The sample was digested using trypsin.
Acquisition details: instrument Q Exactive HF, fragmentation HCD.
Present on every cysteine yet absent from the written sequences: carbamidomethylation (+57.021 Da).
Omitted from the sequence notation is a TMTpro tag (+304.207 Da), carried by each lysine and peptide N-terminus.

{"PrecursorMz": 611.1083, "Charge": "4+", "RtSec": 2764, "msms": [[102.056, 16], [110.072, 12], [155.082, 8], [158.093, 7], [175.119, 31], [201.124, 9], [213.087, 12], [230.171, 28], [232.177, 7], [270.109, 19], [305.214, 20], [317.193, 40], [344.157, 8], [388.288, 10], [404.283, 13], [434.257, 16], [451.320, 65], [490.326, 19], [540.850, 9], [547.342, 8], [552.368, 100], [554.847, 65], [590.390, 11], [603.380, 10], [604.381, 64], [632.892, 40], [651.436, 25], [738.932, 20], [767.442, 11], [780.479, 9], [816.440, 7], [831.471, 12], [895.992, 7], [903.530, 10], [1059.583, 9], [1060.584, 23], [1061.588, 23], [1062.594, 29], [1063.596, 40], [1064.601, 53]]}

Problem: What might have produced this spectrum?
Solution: EIKEVGPDGQEVTK
Reliability: very strong

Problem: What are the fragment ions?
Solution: 102.056 imm. E | 155.082 int(GP) | 201.124 int(VT) | 213.087 int(PD) | 270.109 int(GPD) | 305.214 cleaved tag | 434.257 b1 | 451.320 y1 | 490.326 b3++ | 547.342 b2 | 552.368 y2 | 554.847 b4++ | 604.381 b5++ | 632.892 b6++ | 651.436 y3 | 738.932 b8++ | 767.442 b9++ | 780.479 y4 | 831.471 b10++ | 895.992 b11++

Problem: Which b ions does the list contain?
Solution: b1, b2, b3, b4, b5, b6, b8, b9, b10 and b11.

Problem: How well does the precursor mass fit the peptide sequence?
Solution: m/z calculated: 611.1071. Resulting error: +1.9 ppm.

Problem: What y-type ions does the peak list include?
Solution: y1, y2, y3 and y4.